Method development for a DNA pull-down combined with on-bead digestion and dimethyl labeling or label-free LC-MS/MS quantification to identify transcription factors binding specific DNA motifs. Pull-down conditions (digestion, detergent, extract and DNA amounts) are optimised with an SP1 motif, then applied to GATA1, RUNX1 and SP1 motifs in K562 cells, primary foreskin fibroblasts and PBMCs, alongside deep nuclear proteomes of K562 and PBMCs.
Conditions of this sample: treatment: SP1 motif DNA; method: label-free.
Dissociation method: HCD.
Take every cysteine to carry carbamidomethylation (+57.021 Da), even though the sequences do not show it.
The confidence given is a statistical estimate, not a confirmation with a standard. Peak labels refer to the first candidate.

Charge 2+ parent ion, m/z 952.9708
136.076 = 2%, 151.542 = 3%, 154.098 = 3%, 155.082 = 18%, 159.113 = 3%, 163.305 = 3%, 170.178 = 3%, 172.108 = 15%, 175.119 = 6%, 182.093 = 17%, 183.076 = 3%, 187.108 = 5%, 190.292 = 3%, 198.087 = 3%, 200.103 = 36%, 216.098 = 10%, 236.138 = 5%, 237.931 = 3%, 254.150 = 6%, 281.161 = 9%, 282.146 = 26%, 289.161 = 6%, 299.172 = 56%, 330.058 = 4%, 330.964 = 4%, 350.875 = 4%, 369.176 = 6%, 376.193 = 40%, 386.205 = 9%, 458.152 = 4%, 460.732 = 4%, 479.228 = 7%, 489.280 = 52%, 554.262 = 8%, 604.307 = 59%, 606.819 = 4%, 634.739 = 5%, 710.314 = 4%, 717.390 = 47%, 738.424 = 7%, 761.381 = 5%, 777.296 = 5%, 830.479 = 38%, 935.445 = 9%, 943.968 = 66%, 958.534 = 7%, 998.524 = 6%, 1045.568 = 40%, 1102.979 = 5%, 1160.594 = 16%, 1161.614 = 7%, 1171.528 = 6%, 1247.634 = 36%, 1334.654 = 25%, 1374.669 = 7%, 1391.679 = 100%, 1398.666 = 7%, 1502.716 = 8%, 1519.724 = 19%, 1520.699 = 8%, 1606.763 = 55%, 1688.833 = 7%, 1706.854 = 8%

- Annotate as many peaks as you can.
  1391.679: y13
943.968: precursor-H2O++
604.307: y5
299.172: b3
1606.763: y15
489.280: y4
717.390: y6
1045.568: y9
376.193: y3
830.479: y7
200.103: b2
1247.634: y11
282.146: b3-NH3
1334.654: y12
1519.724: y14
182.093: b2-H2O
1160.594: y10
172.108: a2
216.098: SQ internal
281.161: b3-H2O
386.205: b4
1502.716: y14-NH3
554.262: b6-NH3
1398.666: b14-H2O
958.534: y8
289.161: y2
175.119: y1
1171.528: b12-NH3
369.176: b4-NH3
187.108: VS internal
198.087: SQ-H2O internal
183.076: b2-NH3
159.113: VS-CO internal

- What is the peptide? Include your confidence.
  1. QAVSQGSSDSQILDLSNR: 99%